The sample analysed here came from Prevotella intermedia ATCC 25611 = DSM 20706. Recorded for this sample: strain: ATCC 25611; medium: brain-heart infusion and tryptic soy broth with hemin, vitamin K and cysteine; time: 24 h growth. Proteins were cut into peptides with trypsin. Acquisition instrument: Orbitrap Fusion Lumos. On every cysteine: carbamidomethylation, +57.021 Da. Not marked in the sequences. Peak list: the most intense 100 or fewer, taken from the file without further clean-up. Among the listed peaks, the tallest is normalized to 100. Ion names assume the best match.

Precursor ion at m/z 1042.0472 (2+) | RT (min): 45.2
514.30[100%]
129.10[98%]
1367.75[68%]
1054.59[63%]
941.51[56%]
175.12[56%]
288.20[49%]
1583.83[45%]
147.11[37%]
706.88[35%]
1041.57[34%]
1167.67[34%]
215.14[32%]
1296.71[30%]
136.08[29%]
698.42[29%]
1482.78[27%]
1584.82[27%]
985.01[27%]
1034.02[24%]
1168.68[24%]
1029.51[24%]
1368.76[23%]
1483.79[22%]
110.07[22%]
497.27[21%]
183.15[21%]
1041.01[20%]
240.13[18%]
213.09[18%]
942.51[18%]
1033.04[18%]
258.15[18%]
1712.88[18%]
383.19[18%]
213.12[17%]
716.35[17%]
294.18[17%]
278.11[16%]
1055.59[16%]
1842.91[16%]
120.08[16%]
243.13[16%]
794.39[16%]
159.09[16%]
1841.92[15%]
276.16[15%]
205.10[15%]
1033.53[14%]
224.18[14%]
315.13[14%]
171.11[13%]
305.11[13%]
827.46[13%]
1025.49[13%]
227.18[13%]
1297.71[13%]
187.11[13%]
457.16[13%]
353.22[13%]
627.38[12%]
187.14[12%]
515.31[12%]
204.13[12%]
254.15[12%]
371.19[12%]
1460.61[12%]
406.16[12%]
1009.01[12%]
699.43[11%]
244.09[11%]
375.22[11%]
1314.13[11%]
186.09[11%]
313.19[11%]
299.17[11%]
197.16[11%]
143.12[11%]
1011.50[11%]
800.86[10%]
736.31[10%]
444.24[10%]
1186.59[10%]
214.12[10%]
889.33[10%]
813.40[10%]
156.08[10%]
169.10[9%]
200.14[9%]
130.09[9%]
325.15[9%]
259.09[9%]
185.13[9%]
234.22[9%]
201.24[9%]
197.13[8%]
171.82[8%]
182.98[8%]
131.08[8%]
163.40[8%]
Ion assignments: y1 at 175.12, y2 at 288.20, y4 at 514.30, y5 at 627.38, y6 at 698.42, y7 at 827.46, y8 at 941.51, y9 at 1054.59, y10 at 1167.67, y11 at 1296.71, y12 at 1367.75, y13 at 1482.78, y14 at 1583.83, y15 at 1712.88, y16 at 1841.92, b6 at 716.35, b9 at 1029.51, y4-NH3 at 497.27, b2-H2O at 224.18, b3-H2O at 353.22, b9-H2O at 1011.50, prec-H2O^2+ at 1033.04, AI internal at 185.13, LE-CO internal at 215.14, LL internal at 227.18, LE internal at 243.13, NE internal at 244.09, EE internal at 259.09, NEA internal at 315.13, y4 iso1 at 515.31, y6 iso1 at 699.43, y8 iso1 at 942.51, y9 iso1 at 1055.59, y10 iso1 at 1168.68, y11 iso1 at 1297.71, y12 iso1 at 1368.76, y13 iso1 at 1483.79, y14 iso1 at 1584.82, y16 iso1 at 1842.91
Rank 1: KLEETDAELLNEAIPEIR (confidence 0.99)
Molecular formula: C90H151N23O33
Monoisotopic mass: 2082.0845 Da
Bonds covered: 15 of 17
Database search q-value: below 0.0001
Source protein: UvrABC system protein C (uvrC, A0A2D3LIG3)